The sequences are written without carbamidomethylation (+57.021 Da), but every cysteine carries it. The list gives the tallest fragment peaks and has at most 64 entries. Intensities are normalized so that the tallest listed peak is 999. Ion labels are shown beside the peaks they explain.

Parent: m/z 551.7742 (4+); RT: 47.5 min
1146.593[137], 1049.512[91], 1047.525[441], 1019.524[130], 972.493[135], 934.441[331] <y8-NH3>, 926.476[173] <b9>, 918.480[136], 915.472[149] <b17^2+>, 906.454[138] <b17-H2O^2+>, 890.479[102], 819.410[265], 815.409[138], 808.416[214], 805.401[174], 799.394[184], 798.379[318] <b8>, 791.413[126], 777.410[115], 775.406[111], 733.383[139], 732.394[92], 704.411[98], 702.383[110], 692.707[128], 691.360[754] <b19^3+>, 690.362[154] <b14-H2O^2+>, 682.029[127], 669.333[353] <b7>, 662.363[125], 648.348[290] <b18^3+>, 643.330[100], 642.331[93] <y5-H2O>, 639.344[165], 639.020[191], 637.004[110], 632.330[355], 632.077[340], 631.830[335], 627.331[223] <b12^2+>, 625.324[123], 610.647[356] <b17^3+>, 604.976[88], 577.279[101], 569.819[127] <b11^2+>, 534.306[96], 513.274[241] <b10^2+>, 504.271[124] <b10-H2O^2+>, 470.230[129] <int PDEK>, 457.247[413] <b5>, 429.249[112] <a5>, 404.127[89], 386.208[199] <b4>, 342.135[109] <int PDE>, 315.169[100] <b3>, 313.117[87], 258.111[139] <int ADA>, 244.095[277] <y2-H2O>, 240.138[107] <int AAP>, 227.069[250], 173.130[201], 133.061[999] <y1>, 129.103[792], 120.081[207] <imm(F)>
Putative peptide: KADAAPDEKVLDSGFREIEN
Certainty: firm
Modified residues: none | Elemental formula: C94H150N26O35 | Calculated monoisotopic mass: 2203.0757 Da | Precursor error: -3.6 ppm | Backbone bonds with an ion: 12 of 19 | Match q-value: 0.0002 | Order not fixed by the main ion series: K1-D3, P6-D7, S13-E17

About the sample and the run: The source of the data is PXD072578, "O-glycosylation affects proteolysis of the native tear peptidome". The sample was sourced from Homo sapiens. Endogenous (native) tear fluid peptides were profiled to characterise circulating O-glycopeptides and how O-glycan proximity affects proteolytic cleavage. Tear fluid from two individual donors and one pooled sample was analysed label-free without enzymatic digestion. No protease digestion was performed before the peptides were measured. How were the spectra acquired? On Orbitrap Eclipse, using HCD.